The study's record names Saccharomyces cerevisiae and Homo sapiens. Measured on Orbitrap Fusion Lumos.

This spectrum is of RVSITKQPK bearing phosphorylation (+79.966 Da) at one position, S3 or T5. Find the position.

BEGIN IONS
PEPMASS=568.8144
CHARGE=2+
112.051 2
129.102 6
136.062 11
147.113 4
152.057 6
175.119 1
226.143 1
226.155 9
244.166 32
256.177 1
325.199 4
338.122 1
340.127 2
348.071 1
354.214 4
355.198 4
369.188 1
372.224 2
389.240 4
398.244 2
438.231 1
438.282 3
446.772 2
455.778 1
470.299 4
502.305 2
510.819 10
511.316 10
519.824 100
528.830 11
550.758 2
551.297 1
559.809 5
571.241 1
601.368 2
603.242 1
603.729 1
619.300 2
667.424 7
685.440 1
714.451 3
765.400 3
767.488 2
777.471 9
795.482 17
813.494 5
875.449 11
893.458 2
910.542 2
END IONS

Site assignment: S3 (RVS[+79.9663]ITKQPK). y5 at 601.368 and y6 at 714.451 will fit S3 but will not fit T5.

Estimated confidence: 0.99
Peak annotations:
  129.102 y1-H2O
  147.113 y1
  226.155 y2-H2O
  244.166 y2
  256.177 b2
  325.199 b3-H3PO4
  354.214 y3-H2O
  355.198 y3-NH3
  372.224 y3
  398.244 b7-H3PO4++
  438.231 b7-H2O++
  438.282 b4-H3PO4
  446.772 b8-H3PO4++
  519.824 prec-H3PO4++
  559.809 prec-H2O++
  601.368 y5
  619.300 b5-H2O
  667.424 b6-H3PO4
  714.451 y6
  765.400 b6
  795.482 b7-H3PO4
  875.449 b7-H2O
  893.458 b7